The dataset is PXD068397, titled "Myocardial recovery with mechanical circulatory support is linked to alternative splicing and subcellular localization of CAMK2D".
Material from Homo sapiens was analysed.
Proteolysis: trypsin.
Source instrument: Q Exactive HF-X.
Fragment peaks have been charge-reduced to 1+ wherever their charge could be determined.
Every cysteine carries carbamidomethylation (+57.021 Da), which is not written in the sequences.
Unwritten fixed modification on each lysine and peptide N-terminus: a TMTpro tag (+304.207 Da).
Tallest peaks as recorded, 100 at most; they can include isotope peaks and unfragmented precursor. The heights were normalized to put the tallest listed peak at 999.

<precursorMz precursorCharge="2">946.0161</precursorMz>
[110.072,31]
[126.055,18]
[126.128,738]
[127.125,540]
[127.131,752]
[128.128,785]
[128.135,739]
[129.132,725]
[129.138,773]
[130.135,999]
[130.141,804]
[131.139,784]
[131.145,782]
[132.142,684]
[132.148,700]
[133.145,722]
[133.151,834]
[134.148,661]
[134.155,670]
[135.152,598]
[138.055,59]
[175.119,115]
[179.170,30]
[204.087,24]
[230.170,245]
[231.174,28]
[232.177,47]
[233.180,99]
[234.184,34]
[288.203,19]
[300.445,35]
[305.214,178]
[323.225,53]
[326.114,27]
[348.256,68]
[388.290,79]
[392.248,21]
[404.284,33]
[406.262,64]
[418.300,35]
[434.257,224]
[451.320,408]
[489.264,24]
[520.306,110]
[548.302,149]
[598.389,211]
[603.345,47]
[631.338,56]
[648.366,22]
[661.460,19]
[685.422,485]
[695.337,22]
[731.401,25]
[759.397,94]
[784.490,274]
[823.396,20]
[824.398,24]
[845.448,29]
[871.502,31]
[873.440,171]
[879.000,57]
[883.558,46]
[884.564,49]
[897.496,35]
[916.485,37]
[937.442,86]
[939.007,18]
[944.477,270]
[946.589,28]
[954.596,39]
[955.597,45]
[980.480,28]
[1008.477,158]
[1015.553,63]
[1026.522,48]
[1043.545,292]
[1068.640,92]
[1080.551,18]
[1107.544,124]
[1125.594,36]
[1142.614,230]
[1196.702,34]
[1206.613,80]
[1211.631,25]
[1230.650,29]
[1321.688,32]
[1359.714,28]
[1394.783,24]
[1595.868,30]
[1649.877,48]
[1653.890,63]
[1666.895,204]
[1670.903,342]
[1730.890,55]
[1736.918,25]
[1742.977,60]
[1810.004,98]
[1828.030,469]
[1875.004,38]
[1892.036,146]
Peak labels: 451.32 [y1 +K]; 598.39 [y2 +F]; 685.42 [y3 +S]; 784.49 [y4 +V]; 883.56 [y5 +V]; 954.60 [y6 +A]; 1068.64 [y7 +N]; 1196.70 [y8 +Q]; 434.26 [b1 +E]; 548.30 [b2 +N]; 695.34 [b3 +M(ox)]; 823.40 [b4 +Q]; 937.44 [b5 +N]; 1008.48 [b6 +A]; 1107.54 [b7 +V]; 1206.61 [b8 +V]; 631.34 [b3-CH4SO]; 759.40 [b4-CH4SO]; 873.44 [b5-CH4SO]; 944.48 [b6-CH4SO]; 1043.55 [b7-CH4SO]; 1142.61 [b8-CH4SO]; 406.26 [a1]; 520.31 [a2]; 980.48 [a6]; 305.21 [tag ion]; 126.13 [tag reporter]; 127.13 [tag reporter]; 127.13 [tag reporter]; 128.13 [tag reporter]; 128.14 [tag reporter]; 129.13 [tag reporter]; 129.14 [tag reporter]; 130.14 [tag reporter]; 130.14 [tag reporter]; 131.14 [tag reporter]; 131.15 [tag reporter]; 132.14 [tag reporter]; 132.15 [tag reporter]; 133.15 [tag reporter]; 133.15 [tag reporter]; 134.15 [tag reporter]; 134.16 [tag reporter]; 135.15 [tag reporter]; 884.56 [y5 iso1]; 955.60 [y6 iso1]
Suggested sequence: ENM(ox)QNAVVSFK [99%]
Formula: C70[13C]14H137N17[15N]4O25S
Explained intensity: 84%
Cleavages seen: 10 of 10
Protein: Inactive phospholipase C-like protein 2 (PLCL2, Q9UPR0)
Taxon: Homo sapiens
Measured neutral mass: 1890.018 Da
Stretches of unproven order: none